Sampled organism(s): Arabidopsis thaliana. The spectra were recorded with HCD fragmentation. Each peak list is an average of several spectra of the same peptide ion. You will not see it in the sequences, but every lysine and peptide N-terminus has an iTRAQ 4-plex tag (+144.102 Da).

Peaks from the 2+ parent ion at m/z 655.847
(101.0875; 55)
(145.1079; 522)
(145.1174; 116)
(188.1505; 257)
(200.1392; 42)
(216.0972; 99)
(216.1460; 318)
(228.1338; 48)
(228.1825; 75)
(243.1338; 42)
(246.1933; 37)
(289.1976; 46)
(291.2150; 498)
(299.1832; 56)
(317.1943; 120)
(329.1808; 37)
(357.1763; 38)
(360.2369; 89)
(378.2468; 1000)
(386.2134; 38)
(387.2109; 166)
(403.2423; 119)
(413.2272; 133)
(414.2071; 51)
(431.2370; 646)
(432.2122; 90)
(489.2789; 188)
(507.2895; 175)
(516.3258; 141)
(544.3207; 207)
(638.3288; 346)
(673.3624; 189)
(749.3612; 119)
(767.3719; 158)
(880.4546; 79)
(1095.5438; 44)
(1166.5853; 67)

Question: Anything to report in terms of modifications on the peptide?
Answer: None to report.

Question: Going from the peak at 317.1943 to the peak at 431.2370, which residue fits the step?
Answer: The difference is 114.0427, which corresponds to asparagine (N), residue mass 114.0429.

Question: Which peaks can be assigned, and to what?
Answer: 291.2150 (y1 +K) | 378.2468 (y2 +S) | 507.2895 (y3 +E) | 638.3288 (y4 +M) | 767.3719 (y5 +E) | 880.4546 (y6 +L) | 1095.5438 (y8 +TN) | 216.1460 (b1 +A) | 317.1943 (b2 +T) | 431.2370 (b3 +N) | 544.3207 (b4 +L) | 673.3624 (b5 +E) | 360.2369 (y2-H2O) | 489.2789 (y3-H2O) | 749.3612 (y5-H2O) | 299.1832 (b2-H2O) | 413.2272 (b3-H2O) | 414.2071 (b3-NH3) | 188.1505 (a1) | 289.1976 (a2) | 403.2423 (a3) | 516.3258 (a4) | 200.1392 (internal-NL-CO) | 216.0972 (internal-TN) | 228.1338 (internal-NL) | 243.1338 (internal-LE) | 329.1808 (internal-TNL) | 357.1763 (internal-NLE) | 145.1079 (tag ion)

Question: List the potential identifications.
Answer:
  ATNLEMESK	secure